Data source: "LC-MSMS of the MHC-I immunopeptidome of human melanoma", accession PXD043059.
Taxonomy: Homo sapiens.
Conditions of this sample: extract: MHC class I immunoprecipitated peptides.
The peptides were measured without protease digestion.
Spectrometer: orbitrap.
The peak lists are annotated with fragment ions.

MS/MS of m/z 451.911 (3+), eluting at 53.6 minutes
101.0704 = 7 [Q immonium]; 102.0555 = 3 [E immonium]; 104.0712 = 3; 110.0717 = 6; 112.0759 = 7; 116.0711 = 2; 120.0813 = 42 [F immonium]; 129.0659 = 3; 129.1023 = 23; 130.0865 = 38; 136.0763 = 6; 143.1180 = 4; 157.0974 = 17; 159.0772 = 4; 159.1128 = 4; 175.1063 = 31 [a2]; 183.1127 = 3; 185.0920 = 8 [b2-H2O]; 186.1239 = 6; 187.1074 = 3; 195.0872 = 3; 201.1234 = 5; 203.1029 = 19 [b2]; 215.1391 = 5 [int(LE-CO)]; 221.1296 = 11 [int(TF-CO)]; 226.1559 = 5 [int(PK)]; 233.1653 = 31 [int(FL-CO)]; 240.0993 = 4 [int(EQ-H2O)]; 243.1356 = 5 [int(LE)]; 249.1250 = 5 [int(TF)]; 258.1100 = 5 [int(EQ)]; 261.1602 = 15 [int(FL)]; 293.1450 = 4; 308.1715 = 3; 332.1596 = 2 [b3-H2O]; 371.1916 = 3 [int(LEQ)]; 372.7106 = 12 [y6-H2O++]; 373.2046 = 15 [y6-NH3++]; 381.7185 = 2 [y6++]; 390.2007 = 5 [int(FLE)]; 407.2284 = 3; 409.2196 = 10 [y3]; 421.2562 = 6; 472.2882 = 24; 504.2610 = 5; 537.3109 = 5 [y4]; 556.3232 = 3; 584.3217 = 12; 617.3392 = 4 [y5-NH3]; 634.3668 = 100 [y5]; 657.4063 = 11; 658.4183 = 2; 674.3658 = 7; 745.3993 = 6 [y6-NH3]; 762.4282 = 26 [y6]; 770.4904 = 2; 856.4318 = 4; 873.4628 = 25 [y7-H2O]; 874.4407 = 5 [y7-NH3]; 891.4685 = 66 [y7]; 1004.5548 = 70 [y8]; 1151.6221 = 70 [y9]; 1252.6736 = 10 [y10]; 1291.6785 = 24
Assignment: TTFLEQPKSFR
Match probability: 99%
Molecular formula: C62H96N16O18; Theoretical neutral mass: 1352.7089 Da; Share of listed intensity explained: 72%; Backbone bonds with an ion: 8 of 10; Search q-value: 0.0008; Protein match: Tumor protein p53-inducible nuclear protein 1 (TP53INP1, Q96A56); Observed mass: 1352.711 Da; Residues the ladder does not order: S9-R11